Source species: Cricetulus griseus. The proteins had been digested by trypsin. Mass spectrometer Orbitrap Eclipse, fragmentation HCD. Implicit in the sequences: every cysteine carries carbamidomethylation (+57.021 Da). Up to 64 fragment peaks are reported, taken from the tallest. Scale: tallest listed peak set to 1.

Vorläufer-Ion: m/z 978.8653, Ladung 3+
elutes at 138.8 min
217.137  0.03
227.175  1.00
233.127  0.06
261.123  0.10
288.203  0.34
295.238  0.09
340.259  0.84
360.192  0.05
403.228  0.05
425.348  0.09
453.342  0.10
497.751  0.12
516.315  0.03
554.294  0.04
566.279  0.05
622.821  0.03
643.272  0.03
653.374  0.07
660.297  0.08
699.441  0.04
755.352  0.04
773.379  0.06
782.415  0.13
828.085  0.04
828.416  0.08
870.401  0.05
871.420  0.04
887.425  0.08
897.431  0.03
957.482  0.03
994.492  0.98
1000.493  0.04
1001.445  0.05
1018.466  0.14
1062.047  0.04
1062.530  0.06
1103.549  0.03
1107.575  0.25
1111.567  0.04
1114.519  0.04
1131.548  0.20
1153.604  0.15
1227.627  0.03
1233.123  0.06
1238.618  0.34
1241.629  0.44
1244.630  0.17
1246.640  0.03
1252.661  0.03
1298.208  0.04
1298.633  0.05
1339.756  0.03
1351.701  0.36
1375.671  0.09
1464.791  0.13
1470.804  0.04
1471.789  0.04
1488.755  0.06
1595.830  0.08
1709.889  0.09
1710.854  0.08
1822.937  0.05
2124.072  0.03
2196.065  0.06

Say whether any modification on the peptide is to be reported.
None.

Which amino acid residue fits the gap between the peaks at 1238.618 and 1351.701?
With a residue mass of 113.084, leucine or isoleucine (L/I) matches the gap of 113.083.

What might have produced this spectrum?
ILLLPYVGNELNMIIMLPDEHIDLR [0.99]

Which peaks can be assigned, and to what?
y2 at 288.203, y3 at 403.228, y4 at 516.315, y5 at 653.374, y6 at 782.415, y7 at 897.431, y8 at 994.492, y8^2 at 497.751, y9 at 1107.575, y9^2 at 554.294, y10 at 1238.618, y11 at 1351.701, y12 at 1464.791, y13 at 1595.830, y14 at 1709.889, y15 at 1822.937, y18^2 at 1062.047, y19^2 at 1111.567, y21^2 at 1241.629, b2 at 227.175, b3 at 340.259, b4 at 453.342, b12 at 1339.756, b13 at 1470.804, y21-NH3^2 at 1233.123, a4 at 425.348, internal PY-CO at 233.127, internal PY at 261.123, internal PYV at 360.192, internal PYVGNE at 660.297

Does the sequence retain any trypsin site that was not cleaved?
Missed sites: 0.